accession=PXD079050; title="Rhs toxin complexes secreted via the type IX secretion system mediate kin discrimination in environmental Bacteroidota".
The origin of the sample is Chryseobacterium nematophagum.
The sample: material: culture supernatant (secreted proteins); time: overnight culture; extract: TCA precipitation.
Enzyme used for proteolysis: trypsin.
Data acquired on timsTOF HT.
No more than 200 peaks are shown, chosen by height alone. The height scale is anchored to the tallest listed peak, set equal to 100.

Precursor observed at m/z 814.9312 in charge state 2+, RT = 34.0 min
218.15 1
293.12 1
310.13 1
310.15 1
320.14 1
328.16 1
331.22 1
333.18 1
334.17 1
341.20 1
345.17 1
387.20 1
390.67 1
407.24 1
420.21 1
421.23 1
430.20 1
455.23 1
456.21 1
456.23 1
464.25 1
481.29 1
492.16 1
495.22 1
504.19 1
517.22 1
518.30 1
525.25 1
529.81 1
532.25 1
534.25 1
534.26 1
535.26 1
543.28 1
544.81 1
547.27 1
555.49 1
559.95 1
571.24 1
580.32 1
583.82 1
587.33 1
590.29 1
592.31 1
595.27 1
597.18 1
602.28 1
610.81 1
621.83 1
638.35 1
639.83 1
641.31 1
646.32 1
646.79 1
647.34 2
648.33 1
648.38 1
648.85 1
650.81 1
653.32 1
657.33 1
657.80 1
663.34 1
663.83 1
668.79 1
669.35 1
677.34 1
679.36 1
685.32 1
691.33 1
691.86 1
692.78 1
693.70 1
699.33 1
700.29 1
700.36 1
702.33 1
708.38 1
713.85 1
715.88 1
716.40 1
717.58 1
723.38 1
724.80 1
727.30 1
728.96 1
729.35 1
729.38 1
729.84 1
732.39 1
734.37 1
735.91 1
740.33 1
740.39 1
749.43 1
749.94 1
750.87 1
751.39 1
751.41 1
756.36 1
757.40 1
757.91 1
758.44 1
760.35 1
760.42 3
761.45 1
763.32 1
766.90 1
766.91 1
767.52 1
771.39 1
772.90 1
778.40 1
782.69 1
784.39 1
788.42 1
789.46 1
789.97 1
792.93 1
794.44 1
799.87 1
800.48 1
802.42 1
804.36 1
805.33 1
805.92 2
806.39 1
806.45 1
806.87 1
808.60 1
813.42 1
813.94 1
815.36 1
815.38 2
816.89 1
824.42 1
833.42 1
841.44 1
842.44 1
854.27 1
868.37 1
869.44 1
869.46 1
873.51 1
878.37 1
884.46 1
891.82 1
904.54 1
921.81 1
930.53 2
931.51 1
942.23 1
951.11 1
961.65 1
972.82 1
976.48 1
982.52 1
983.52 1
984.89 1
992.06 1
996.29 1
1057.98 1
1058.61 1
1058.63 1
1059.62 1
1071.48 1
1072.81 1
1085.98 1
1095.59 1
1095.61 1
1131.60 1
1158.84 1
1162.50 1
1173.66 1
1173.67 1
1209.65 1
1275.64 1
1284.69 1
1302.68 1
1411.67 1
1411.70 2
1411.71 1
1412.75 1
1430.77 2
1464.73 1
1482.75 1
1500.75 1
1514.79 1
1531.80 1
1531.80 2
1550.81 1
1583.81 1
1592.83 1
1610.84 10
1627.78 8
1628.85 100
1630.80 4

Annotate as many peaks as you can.
- 218.15: y2
- 328.16: b3
- 333.18: y3
- 420.21: y4
- 456.21: b4
- 517.22: y5-NH3
- 529.81: y10^2
- 534.26: y5
- 571.24: b5
- 587.33: y11^2
- 647.34: y6
- 648.85: b12^2
- 699.33: b6
- 715.88: y13^2
- 756.36: b7
- 757.40: y14-H2O^2
- 760.42: y7
- 805.92: prec-H2O^2
- 841.44: a8
- 842.44: a8 13C
- 869.44: b8
- 873.51: y8
- 930.53: y9
- 982.52: b9
- 983.52: b9 13C
- 1058.63: y10
- 1095.61: b10
- 1173.66: y11
- 1209.65: b11
- 1284.69: y12-NH3
- 1411.71: b13
- 1412.75: y13-H2O
- 1430.77: y13
- 1464.73: b14-H2O
- 1482.75: b14
- 1514.79: y14-NH3
- 1531.80: y14
- 1628.85: prec

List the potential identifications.
* PTEQDKGIILNSDAK (near certain)

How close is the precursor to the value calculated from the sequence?
The error is +3.8 ppm, given a calculated m/z of 814.9281.

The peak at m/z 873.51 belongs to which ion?
You are looking at y8 at m/z 873.51, which corresponds to the last 8 residues (IILNSDAK), charge 1+.

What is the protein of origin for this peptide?
LVIVD repeat-containing protein (D1632_05215, A0A3M7LEA9), residues 28 to 42.